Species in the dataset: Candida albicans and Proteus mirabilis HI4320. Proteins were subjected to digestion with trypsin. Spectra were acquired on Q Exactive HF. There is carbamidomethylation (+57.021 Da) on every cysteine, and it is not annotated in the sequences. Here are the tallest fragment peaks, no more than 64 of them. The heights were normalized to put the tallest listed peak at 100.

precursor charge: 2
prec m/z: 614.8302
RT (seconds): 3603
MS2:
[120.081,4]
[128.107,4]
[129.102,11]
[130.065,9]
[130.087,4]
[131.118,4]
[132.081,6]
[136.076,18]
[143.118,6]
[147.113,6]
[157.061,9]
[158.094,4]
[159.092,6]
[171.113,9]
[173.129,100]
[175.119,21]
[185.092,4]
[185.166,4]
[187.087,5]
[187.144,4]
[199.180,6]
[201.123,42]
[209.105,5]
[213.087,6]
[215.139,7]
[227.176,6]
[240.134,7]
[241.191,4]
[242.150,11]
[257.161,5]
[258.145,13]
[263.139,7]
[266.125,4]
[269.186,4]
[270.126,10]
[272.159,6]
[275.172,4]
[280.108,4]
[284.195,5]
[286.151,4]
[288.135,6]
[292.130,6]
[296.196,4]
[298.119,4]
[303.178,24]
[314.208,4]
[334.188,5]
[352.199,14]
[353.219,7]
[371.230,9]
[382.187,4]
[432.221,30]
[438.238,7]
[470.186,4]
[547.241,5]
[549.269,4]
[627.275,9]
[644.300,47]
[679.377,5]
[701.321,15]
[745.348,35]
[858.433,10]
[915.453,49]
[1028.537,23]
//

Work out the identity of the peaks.
- 173.13: a2
- 915.45: y8
- 644.30: y5
- 201.12: b2
- 745.35: y6
- 432.22: y3
- 303.18: y2
- 1028.54: y9
- 175.12: y1
- 858.43: y7
- 171.11: internal LG
- 627.28: y5-NH3
- 371.23: b4
- 215.14: internal IT
- 353.22: b4-H2O
- 272.16: internal GIT
- 227.18: internal IL
- 143.12: internal LG-CO
- 199.18: internal IL-CO
- 213.09: internal PD
- 284.20: internal ILG
- 296.20: b3-H2O
- 187.14: internal IT-CO
- 185.09: internal PD-CO
- 158.09: y1-NH3
- 470.19: internal PDEQ
- 314.21: b3
- 286.15: y2-NH3

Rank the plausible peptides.
SILGITPDEQR
Est. probability: 0.99

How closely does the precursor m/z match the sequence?
Referenced to the computed m/z of 614.8302, the error is -0.1 ppm.

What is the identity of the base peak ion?
The signal at m/z 173.129 is annotated a2: the first 2 residues (SI), charge 1+, minus CO.

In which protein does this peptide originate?
Aspartate--tRNA ligase (aspS, B4ETP3, Proteus mirabilis), residues 502 to 512.

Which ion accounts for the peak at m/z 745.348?
m/z 745.348 is assigned as y6, that is, the last 6 residues (TPDEQR), charge 1+.